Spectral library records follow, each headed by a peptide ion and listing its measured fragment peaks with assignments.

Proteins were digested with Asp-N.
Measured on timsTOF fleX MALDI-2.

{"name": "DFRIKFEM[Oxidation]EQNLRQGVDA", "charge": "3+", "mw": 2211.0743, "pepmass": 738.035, "masses": [205.069, 235.094, 241.125, 277.962, 304.162, 315.092, 332.714, 381.221, 386.206, 391.233, 395.219, 409.737, 411.737, 419.199, 420.737, 433.202, 438.247, 443.244, 448.233, 453.265, 455.749, 496.270, 503.289, 505.289, 509.313, 510.262, 531.273, 532.284, 545.341, 549.296, 572.796, 576.322, 582.637, 597.380, 599.307, 599.777, 605.811, 606.330, 615.984, 618.318, 642.287, 645.341, 652.340, 658.383, 660.380, 660.673, 670.008, 670.338, 678.371, 687.012, 694.024, 699.689, 700.024, 702.679, 708.350, 708.384, 709.023, 716.700, 716.708, 717.366, 725.386, 732.373, 732.696, 734.352, 758.423, 768.845, 770.375, 777.859, 790.445, 807.436, 807.459, 809.445, 821.916, 826.437, 866.970, 872.464, 873.442, 876.950, 888.356, 892.464, 894.450, 908.500, 909.492, 923.437, 934.015, 936.490, 945.966, 955.469, 959.010, 972.433, 1000.517, 1031.454, 1040.499, 1063.028, 1089.546, 1121.599, 1129.551, 1142.612, 1206.672, 1371.764], "heights": [17, 23, 19, 19, 19, 19, 16, 19, 24, 21, 27, 22, 21, 47, 16, 18, 22, 16, 26, 35, 26, 24, 20, 20, 24, 18, 21, 25, 36, 21, 25, 21, 24, 17, 16, 17, 19, 20, 18, 30, 31, 22, 23, 19, 79, 33, 22, 57, 20, 22, 26, 26, 42, 31, 30, 16, 20, 31, 32, 20, 23, 22, 24, 17, 22, 21, 28, 19, 26, 19, 19, 16, 17, 18, 23, 100, 19, 25, 19, 25, 19, 18, 17, 22, 22, 25, 25, 51, 16, 23, 46, 22, 21, 25, 26, 21, 31, 21, 18, 18], "ann": ["", "", "", "", "", "", "", "", "", "", "b6-H2O++", "", "", "b3", "", "", "", "", "", "", "", "", "", "", "", "", "", "b4", "", "", "", "", "", "", "", "", "", "", "", "", "", "y6", "", "", "b5", "", "", "", "", "", "", "y17+++", "y17+++ iso1", "", "", "", "", "p-CH4SO+++", "", "", "", "", "", "", "y7", "", "", "", "", "", "b6", "", "", "", "", "y8", "", "", "", "", "", "a7", "", "", "", "b7", "b15-H2O++", "", "", "", "y9", "", "y17-NH3++", "", "", "", "y10", "", "", ""]}
Estimated probability: 0.99

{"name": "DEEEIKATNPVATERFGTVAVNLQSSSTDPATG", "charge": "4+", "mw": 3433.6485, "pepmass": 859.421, "masses": [217.074, 241.078, 245.069, 259.087, 324.121, 327.124, 327.164, 337.106, 345.172, 346.169, 356.183, 367.154, 374.114, 412.217, 418.798, 442.153, 442.180, 443.220, 455.262, 458.153, 460.166, 462.343, 478.176, 485.151, 503.161, 504.155, 505.229, 507.236, 516.238, 525.812, 534.218, 570.206, 573.247, 588.215, 616.246, 639.350, 661.291, 683.292, 690.676, 728.903, 729.306, 747.318, 766.599, 773.403, 804.385, 815.372, 815.389, 816.430, 822.344, 829.092, 829.767, 833.370, 842.412, 862.430, 862.449, 895.462, 898.411, 900.780, 916.448, 918.445, 933.455, 933.474, 933.490, 933.513, 936.133, 941.498, 944.458, 944.972, 972.974, 983.434, 985.983, 987.487, 994.982, 1012.450, 1012.466, 1013.498, 1014.442, 1026.178, 1030.469, 1030.512, 1031.491, 1032.574, 1034.553, 1036.016, 1044.524, 1045.018, 1059.558, 1072.034, 1075.547, 1080.036, 1080.561, 1087.532, 1129.567, 1146.603, 1186.592, 1243.127, 1243.641, 1416.738, 1458.772, 1545.746], "heights": [11, 13, 10, 21, 11, 10, 31, 10, 33, 10, 12, 12, 44, 12, 10, 18, 14, 12, 11, 10, 24, 10, 12, 24, 100, 11, 14, 14, 12, 10, 10, 10, 20, 13, 54, 9, 10, 10, 20, 10, 9, 10, 13, 10, 10, 33, 19, 12, 11, 17, 26, 10, 10, 25, 15, 12, 15, 12, 23, 17, 10, 10, 19, 10, 12, 12, 9, 15, 10, 9, 12, 13, 16, 11, 9, 17, 14, 16, 92, 16, 10, 11, 12, 17, 15, 76, 10, 12, 10, 60, 11, 10, 58, 10, 53, 10, 59, 10, 10, 12], "ann": ["", "", "", "", "", "", "y4-H2O", "", "y4", "", "", "", "b3", "int(TNPV)", "", "", "", "", "int(VNLQ)", "", "", "", "", "b4-H2O", "b4", "", "", "", "", "", "", "", "", "", "b5", "", "", "", "", "", "", "", "", "", "", "b7", "", "", "y9", "b23+++", "", "", "b15++", "", "", "", "b8-H2O", "b25+++", "", "", "", "", "", "", "", "", "b17++", "", "", "", "b18-H2O++", "", "b18++", "", "b9-H2O", "", "", "", "b9", "", "", "", "", "b19-NH3++", "b19++", "", "", "", "", "b20++", "", "", "b21++", "", "b22++", "b23++", "", "", "", "b29++"]}
Estimated probability: 0.99

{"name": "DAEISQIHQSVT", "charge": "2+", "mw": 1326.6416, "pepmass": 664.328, "masses": [183.105, 197.122, 216.088, 216.095, 226.118, 234.114, 238.121, 241.049, 241.155, 242.145, 243.128, 249.089, 251.151, 265.112, 266.115, 266.121, 267.146, 268.173, 276.111, 281.066, 288.107, 290.985, 294.135, 295.119, 311.169, 312.154, 315.158, 316.102, 316.109, 316.168, 317.129, 331.165, 335.137, 336.123, 343.183, 345.155, 360.149, 379.206, 384.164, 401.197, 412.170, 421.216, 421.222, 425.240, 431.161, 442.270, 457.189, 460.075, 466.239, 469.170, 498.219, 507.258, 510.310, 516.218, 534.279, 534.304, 535.260, 537.245, 541.278, 543.777, 551.336, 554.261, 571.284, 572.283, 579.330, 580.283, 594.300, 606.760, 620.804, 646.327, 648.361, 682.333, 682.343, 693.358, 707.378, 707.393, 735.402, 752.405, 762.386, 763.390, 763.401, 767.424, 778.398, 780.395, 780.408, 794.405, 795.399, 823.397, 882.457, 894.439, 899.458, 900.447, 901.470, 993.493, 1004.529, 1012.544, 1091.500, 1109.531, 1123.563, 1141.562], "heights": [35, 38, 34, 27, 22, 25, 27, 21, 32, 26, 30, 31, 23, 25, 45, 75, 28, 28, 26, 30, 23, 20, 37, 21, 22, 21, 29, 32, 97, 27, 48, 26, 32, 30, 39, 24, 32, 44, 22, 42, 22, 23, 25, 21, 26, 24, 23, 35, 30, 22, 24, 26, 26, 23, 27, 27, 35, 30, 38, 21, 60, 26, 49, 50, 34, 26, 70, 43, 26, 28, 22, 38, 22, 35, 25, 25, 23, 22, 20, 45, 22, 20, 24, 23, 35, 30, 59, 24, 22, 23, 100, 25, 33, 22, 23, 43, 34, 36, 24, 27], "ann": ["", "", "", "", "", "", "", "", "", "", "", "", "", "", "", "", "", "", "", "", "", "", "", "", "", "", "", "", "b3", "", "", "", "", "", "", "", "", "", "", "", "", "", "", "", "", "", "", "", "", "", "b5-H2O", "", "", "", "", "", "", "", "", "", "", "y5-NH3", "y5", "", "", "", "", "", "", "", "", "", "", "", "", "", "", "", "", "", "", "", "", "", "", "y7-H2O", "y7-NH3", "", "", "b8", "y8", "", "", "", "", "y9", "b10-H2O", "b10", "y10-H2O", "y10"]}
Estimated probability: 0.99